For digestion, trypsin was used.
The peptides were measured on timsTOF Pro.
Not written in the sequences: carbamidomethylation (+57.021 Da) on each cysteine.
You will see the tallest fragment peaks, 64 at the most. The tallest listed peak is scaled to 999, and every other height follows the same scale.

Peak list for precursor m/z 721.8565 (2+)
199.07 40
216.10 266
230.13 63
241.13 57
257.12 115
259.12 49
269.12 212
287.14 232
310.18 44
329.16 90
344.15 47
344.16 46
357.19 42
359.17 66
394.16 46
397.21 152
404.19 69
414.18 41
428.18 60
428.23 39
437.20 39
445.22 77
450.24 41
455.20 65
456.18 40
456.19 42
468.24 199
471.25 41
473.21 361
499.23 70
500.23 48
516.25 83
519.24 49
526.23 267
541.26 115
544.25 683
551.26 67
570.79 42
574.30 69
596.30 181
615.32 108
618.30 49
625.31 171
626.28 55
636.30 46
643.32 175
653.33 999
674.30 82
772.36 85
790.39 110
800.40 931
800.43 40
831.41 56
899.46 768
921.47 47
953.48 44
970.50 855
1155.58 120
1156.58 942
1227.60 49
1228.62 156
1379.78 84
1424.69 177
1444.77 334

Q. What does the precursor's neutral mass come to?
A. By the relation M = (m/z − 1.00728) × 2, M is 1441.698 Da.

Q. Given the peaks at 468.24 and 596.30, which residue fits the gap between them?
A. It works out to 128.06, which fits glutamine (Q) (residue mass 128.06).

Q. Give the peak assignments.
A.
216.10	b2
269.12	b3-H2O
287.14	b3
310.18	y2
329.16	AWA internal
344.16	GQAS internal
357.19	WAV internal
397.21	y3
404.19	FGQA internal
428.23	AWAV internal
450.24	y8++
455.20	b4-H2O
456.19	b4-NH3
468.24	y4
473.21	b4
544.25	b5
596.30	y5
615.32	a6
625.31	b6-H2O
636.30	y6-NH3
643.32	b6
653.33	y6
790.39	b7
800.40	y7
899.46	y8
953.48	y9-NH3
970.50	y9
1156.58	y10

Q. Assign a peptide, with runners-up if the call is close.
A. NTAWAVFGQASYK
Chance of being right: 99%

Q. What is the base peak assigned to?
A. It is y6 at m/z 653.33: the last 6 residues (GQASYK), charge 1+.

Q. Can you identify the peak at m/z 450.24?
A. The m/z 450.24 peak is y8++, meaning the last 8 residues (VFGQASYK), charge 2+.

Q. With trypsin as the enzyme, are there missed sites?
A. None present.